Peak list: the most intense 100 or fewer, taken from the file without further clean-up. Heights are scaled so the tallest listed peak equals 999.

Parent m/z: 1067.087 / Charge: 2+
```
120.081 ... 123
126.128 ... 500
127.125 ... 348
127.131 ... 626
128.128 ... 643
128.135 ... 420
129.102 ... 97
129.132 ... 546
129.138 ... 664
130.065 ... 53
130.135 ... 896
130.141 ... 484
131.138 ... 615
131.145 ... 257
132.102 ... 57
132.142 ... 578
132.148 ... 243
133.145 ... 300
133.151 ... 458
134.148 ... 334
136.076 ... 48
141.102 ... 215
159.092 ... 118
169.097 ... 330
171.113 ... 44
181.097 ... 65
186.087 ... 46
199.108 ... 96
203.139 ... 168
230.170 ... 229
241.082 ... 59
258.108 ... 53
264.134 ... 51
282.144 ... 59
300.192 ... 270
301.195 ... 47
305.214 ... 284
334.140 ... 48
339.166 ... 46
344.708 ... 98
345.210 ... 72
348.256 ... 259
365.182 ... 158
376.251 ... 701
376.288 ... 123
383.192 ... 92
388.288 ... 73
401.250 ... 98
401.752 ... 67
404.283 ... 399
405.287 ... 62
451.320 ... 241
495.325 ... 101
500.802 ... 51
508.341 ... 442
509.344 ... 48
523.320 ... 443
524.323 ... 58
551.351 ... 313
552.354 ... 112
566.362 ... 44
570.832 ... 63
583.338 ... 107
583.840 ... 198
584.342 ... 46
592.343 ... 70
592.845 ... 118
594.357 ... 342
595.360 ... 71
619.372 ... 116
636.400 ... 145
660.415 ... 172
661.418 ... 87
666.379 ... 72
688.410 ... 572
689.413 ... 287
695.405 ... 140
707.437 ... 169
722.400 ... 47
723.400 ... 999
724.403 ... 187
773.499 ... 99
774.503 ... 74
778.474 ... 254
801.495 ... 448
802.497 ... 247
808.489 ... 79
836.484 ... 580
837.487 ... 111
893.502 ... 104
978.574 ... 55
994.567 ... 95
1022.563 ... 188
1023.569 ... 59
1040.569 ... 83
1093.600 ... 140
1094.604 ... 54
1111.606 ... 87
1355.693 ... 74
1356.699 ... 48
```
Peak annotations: 451.320 -> y1 +K[+304.2071]; 508.341 -> y2 +G; 636.400 -> y3 +Q; 707.437 -> y4 +A; 778.474 -> y5 +A; 893.502 -> y6 +D; 1040.569 -> y7 +F; 1111.606 -> y8 +A; 376.251 -> b1 +[+304.2071]-A; 523.320 -> b2 +F; 594.357 -> b3 +A; 723.400 -> b4 +E; 836.484 -> b5 +L; 1022.563 -> b6 +W; 1093.600 -> b7 +A; 1355.693 -> b9 +FD; 619.372 -> y3-NH3; 348.256 -> a1; 495.325 -> a2; 566.362 -> a3; 695.405 -> a4; 808.489 -> a5; 994.567 -> a6; 186.087 -> internal QG; 258.108 -> internal DAA; 334.140 -> internal AFD; 120.081 -> imm(F); 159.092 -> imm(W); 305.214 -> intact tag; 126.128 -> reporter ion; 127.125 -> reporter ion; 127.131 -> reporter ion; 128.128 -> reporter ion; 128.135 -> reporter ion; 129.132 -> reporter ion; 129.138 -> reporter ion; 130.135 -> reporter ion; 130.141 -> reporter ion; 131.138 -> reporter ion; 131.145 -> reporter ion; 132.142 -> reporter ion; 132.148 -> reporter ion; 133.145 -> reporter ion; 133.151 -> reporter ion; 134.148 -> reporter ion; 509.344 -> y2 iso1; 524.323 -> b2 iso1; 595.360 -> b3 iso1; 724.403 -> b4 iso1; 837.487 -> b5 iso1; 1023.569 -> b6 iso1; 1094.604 -> b7 iso1; 1356.699 -> b9 iso1
Assignment: [+304.2071]-AFAELWAFDAAQGK[+304.2071]
Confidence: secure
Runners-up: nothing close
PTMs: a TMTpro tag on the N-terminus and a TMTpro tag on K14
Chemical formula: C88[13C]14H151N19[15N]4O26
Monoisotopic mass: 2132.1552 Da
Explained intensity: 70%
Cleavages seen: 13 of 13
From protein: Protein AMBP (Ambp, Q64240)
Precursor neutral mass: 2132.159 Da

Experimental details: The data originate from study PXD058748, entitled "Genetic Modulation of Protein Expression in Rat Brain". The sample was taken from Rattus norvegicus. The peptides come from proteins digested with trypsin. MS2 spectra: HCD, acquired on Orbitrap Fusion.